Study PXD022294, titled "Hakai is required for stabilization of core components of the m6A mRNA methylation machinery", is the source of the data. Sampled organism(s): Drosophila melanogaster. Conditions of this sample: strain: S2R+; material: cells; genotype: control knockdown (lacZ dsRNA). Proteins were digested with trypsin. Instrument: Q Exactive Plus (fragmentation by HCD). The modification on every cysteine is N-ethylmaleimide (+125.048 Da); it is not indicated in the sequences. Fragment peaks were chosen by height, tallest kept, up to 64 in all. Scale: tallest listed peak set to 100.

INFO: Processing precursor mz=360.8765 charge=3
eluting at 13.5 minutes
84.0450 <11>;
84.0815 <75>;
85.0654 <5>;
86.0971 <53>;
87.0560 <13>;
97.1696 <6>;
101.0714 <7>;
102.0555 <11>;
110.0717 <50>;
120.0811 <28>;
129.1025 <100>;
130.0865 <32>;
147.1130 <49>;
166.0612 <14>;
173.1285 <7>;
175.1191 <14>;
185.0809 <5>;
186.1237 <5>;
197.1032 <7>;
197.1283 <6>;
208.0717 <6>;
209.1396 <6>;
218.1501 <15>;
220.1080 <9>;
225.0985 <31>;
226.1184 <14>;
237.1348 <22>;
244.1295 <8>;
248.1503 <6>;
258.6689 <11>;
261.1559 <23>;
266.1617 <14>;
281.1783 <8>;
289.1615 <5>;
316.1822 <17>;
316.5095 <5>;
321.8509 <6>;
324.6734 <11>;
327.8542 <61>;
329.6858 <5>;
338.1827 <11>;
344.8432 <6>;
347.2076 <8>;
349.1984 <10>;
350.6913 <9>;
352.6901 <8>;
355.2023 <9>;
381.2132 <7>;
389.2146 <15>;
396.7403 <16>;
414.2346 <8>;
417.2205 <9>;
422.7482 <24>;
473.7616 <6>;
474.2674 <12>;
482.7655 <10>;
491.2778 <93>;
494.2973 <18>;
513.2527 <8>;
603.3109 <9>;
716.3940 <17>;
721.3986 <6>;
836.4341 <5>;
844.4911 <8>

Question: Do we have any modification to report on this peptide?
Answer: No, nothing to report.

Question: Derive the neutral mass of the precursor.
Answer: Take the m/z, subtract 1.00728, multiply what remains by 3, and you get 1079.608 Da.

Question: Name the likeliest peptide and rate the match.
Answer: VHKIENVNK
Estimated probability: 0.99
Competing matches: none close

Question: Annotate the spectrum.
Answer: Imm-E-H2O (84.0450), Imm-K-NH3 (84.0815), Imm-L/I (86.0971), Imm-N (87.0560), Imm-E (102.0555), Imm-H (110.0717), y1-H2O (129.1025), y1-NH3 (130.0865), y1 (147.1130), a2 (209.1396), b2 (237.1348), y2-NH3 (244.1295), y2 (261.1559), int. HK (266.1617), y8 3+ (327.8542), b6-NH3 2+ (352.6901), precursor-NH3 3+ (355.2023), y7-NH3 2+ (414.2346), y7 2+ (422.7482), y4 (474.2674), y8-NH3 2+ (482.7655), y8 2+ (491.2778), y5 (603.3109), y6 (716.3940), b6 (721.3986), y7 (844.4911)